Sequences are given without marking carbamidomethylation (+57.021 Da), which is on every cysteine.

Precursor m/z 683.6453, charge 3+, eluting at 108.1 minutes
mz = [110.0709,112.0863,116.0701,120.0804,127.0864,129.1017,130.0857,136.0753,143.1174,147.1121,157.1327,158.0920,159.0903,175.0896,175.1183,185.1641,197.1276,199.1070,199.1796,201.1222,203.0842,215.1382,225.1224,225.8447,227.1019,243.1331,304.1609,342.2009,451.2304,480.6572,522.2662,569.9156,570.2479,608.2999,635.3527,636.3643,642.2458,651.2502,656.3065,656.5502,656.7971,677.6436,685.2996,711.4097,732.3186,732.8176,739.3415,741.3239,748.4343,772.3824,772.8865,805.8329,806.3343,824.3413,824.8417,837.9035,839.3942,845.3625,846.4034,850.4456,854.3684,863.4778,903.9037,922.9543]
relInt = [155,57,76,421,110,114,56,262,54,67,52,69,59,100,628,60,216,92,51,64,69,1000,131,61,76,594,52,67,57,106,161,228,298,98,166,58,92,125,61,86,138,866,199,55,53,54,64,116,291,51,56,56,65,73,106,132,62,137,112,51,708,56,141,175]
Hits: {"ELVPESQAYMDLLAFER + a calcium ion in place of two protons (+37.947 Da) (site open)": "90%"}
Annotated peaks:
y1: 175.1183
y2: 304.1609
y3: 451.2304
y4: 522.2662
y5: 635.3527
y6: 748.4343
y14++: 854.3684
y14+++: 569.9156
y15++: 903.9037
b2: 243.1331
b3: 342.2009
y1-NH3: 158.0920
y14-H2O++: 845.3625
b2-H2O: 225.1224
a2: 215.1382
precursor-H2O+++: 677.6436
int. VP: 197.1276
immonium R-NH3: 112.0863
immonium F: 120.0804
immonium Y: 136.0753
y14+++ isotope: 570.2479

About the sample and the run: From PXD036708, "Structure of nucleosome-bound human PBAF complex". Source organism: Homo sapiens. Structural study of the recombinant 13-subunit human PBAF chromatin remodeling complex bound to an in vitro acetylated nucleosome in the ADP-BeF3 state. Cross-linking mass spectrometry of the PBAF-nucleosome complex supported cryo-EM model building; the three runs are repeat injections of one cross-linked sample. Conditions of this sample: strain: Expi293F; material: purified recombinant PBAF complex bound to acetylated nucleosome; treatment: DSS cross-linking with ADP-BeF3. Proteins were digested with trypsin. Acquisition: HCD on Q Exactive.